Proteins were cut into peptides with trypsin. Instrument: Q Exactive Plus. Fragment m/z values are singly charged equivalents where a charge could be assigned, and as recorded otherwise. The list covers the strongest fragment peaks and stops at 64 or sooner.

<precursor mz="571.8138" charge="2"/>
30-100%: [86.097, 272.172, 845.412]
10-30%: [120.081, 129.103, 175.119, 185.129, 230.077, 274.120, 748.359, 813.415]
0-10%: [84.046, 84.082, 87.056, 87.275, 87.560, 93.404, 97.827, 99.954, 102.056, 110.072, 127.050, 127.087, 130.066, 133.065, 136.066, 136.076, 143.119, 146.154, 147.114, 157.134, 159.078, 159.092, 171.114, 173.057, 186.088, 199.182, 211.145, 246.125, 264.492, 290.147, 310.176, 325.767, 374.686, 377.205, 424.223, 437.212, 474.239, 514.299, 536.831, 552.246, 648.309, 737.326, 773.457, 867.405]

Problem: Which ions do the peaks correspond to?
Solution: 845.412: y7, 86.097: imm. L/I, 748.359: y6, 175.119: y1, 120.081: imm. F, 185.129: b2, 157.134: a2, 374.686: y6^2, 211.145: internal LP, 552.246: y4, 437.212: y3, 290.147: y2

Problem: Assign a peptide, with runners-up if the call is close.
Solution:
1) LALPPVDFDR	99%

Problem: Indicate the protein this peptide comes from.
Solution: GTP pyrophosphokinase (relA, A0A072ZLF8), residues 529 to 538 (shared; other genes: 1).

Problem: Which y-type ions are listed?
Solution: y1, y2, y3, y4, y6 and y7.

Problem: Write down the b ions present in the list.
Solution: b2.